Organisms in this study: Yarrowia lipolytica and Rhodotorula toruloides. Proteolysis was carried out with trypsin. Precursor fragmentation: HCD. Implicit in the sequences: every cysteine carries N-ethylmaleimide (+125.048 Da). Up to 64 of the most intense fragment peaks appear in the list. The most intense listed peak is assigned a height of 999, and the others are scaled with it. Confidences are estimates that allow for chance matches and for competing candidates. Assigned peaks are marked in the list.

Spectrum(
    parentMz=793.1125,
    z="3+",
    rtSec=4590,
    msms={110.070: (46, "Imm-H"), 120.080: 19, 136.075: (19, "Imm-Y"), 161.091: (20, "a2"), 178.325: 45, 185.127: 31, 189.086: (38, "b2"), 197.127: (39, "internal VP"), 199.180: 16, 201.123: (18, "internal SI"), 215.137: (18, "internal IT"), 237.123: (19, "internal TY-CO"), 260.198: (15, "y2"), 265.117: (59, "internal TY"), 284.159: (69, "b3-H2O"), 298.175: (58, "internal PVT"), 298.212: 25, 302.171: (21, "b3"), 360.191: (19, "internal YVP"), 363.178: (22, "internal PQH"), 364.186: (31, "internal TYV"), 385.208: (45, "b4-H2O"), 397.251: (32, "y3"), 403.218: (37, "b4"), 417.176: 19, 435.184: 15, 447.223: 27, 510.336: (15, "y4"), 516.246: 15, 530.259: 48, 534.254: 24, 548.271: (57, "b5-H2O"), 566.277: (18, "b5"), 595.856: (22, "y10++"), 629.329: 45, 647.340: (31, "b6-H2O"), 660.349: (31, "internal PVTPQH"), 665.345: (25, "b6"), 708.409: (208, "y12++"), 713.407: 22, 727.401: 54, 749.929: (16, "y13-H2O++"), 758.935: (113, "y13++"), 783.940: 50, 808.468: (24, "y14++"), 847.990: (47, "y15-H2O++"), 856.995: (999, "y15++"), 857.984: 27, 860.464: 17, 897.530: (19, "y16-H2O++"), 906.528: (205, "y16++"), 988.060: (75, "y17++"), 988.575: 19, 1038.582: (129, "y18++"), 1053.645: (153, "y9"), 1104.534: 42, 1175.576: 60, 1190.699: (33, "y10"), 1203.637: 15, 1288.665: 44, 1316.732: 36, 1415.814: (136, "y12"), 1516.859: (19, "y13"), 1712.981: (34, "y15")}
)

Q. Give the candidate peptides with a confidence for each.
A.
1. TSITYVPVTPQHPLGYILHLK | near certain

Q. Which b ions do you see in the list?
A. b2, b3, b4, b5 and b6.